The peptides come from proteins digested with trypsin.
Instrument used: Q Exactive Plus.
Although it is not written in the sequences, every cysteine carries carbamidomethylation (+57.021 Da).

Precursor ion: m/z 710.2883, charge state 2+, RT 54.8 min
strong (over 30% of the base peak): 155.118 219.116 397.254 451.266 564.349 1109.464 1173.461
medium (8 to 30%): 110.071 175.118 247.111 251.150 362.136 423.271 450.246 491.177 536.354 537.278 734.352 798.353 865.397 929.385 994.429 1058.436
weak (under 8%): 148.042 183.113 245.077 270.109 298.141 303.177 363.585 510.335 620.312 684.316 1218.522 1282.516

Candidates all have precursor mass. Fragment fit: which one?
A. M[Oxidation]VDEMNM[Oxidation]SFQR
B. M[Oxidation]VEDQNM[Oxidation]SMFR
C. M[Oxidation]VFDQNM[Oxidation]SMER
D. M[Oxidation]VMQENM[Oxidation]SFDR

A

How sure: 99%
Fragment annotation: {"y1": 175.12, "b2-CH4SO": 183.11, "a2": 219.12, "int. DE": 245.08, "b2": 247.11, "b3-CH4SO": 298.14, "y2": 303.18, "b3": 362.14, "y3": 450.25, "b4": 491.18, "y4": 537.28, "y5-CH4SO": 620.31, "y5": 684.32, "y6-CH4SO": 734.35, "y6": 798.35, "y7-CH4SO": 865.40, "y7": 929.39, "y8": 1058.44, "y9-CH4SO": 1109.46, "y9": 1173.46}